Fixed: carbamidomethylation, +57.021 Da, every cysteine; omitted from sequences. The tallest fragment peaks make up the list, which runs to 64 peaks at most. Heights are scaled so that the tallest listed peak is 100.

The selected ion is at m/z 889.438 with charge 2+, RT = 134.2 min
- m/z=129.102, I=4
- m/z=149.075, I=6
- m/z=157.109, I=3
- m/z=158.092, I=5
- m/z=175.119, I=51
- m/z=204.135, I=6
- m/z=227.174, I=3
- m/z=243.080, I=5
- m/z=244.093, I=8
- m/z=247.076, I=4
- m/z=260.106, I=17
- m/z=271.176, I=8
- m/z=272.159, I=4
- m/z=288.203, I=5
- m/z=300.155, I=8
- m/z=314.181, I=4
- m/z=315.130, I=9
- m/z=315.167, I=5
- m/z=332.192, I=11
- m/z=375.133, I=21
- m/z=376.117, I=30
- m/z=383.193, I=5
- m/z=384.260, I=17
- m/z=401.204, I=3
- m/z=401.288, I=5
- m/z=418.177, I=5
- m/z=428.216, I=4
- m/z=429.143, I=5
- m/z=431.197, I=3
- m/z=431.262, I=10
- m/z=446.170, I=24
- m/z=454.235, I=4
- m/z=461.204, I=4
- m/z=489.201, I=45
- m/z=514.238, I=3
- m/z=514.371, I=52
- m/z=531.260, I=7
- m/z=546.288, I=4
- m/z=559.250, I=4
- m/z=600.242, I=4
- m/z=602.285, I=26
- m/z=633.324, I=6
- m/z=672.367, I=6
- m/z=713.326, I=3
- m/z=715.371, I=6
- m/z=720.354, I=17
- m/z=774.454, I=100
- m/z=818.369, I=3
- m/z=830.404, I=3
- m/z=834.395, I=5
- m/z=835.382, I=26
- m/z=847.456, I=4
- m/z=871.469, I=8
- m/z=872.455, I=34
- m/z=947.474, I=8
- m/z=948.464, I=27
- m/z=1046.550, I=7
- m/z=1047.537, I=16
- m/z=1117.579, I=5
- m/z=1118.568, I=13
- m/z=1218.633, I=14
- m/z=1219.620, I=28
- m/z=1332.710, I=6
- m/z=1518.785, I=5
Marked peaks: 204.135 = y2; 332.192 = y3; 431.262 = y4; 546.288 = y5; 633.324 = y6; 720.354 = y7; 835.382 = y8; 948.464 = y9; 1047.537 = y10; 1118.568 = y11; 1219.620 = y12; 1332.710 = y13; 260.106 = b2; 375.133 = b3; 446.170 = b4; 559.250 = b5; 830.404 = b8; 129.102 = y1-H2O; 314.181 = y3-H2O; 315.167 = y3-NH3; 243.080 = b2-NH3; 429.143 = b4-NH3; 713.326 = b7-H2O; 418.177 = a4; 531.260 = a5; 272.159 = internal TAV; 300.155 = internal DAI; 315.130 = internal QDA; 401.204 = internal DAIT; 428.216 = internal QDAI
Match: MQDAITAVIN[Deamidated]SSDVQGK (confidence 99%)
Modified residues: deamidation on N10
Chemical formula: C73H124N20O29S
Monoisotopic mass: 1776.8564 Da
Explained intensity: 38%
Bond coverage: 14 of 16
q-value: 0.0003
Measured neutral mass: 1776.861 Da
Order not fixed by the main ion series: M1-Q2, G16-K17

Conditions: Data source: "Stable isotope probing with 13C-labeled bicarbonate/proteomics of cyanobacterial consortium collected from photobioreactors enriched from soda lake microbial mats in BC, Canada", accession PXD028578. The sample: organism: cyanobacterial consortium (Candidatus Phormidium alkaliphilum with heterotrophic bacteria); material: cell pellet; treatment: 13C-bicarbonate (2% 13C); setting: stirred photobioreactor, 16:8 h light:dark. The digesting enzyme was trypsin. The instrument in this experiment was Q Exactive; ions were fragmented by HCD.